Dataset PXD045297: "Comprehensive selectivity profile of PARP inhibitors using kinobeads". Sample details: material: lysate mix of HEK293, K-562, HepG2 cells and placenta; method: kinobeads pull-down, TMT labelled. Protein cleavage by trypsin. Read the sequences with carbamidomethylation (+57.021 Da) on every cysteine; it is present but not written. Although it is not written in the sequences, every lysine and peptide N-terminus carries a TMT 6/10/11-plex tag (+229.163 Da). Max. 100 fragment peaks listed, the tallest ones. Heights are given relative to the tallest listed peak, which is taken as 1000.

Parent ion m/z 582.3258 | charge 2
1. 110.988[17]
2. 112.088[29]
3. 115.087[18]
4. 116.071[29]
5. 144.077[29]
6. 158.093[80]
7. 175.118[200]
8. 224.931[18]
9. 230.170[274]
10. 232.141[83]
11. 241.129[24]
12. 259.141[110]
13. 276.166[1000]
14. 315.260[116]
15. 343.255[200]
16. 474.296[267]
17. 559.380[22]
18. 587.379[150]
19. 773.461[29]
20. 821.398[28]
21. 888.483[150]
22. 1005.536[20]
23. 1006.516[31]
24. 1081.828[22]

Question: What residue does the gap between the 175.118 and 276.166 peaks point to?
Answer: Here the gap is 101.048, a match for threonine (T) with its residue mass of 101.048.

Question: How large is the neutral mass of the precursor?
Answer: Neutral mass = 2 × (m/z − 1.00728) = 1162.637 Da.

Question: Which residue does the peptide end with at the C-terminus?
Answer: The residue is arginine (R).

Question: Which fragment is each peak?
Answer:
| m/z | ion |
|---|---|
| 112.088 | immonium R-NH3 |
| 158.093 | y(1)-NH3 |
| 175.118 | y(1) |
| 230.170 | whole tag |
| 259.141 | y(2)-NH3 |
| 276.166 | y(2) |
| 315.260 | a(1) |
| 343.255 | b(1) |
| 474.296 | b(2) |
| 559.380 | a(3) |
| 587.379 | b(3) |
| 773.461 | b(4) |
| 821.398 | y(6) |
| 888.483 | b(5) |

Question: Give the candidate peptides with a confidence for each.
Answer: LMIWDTR
Probability correct: 99%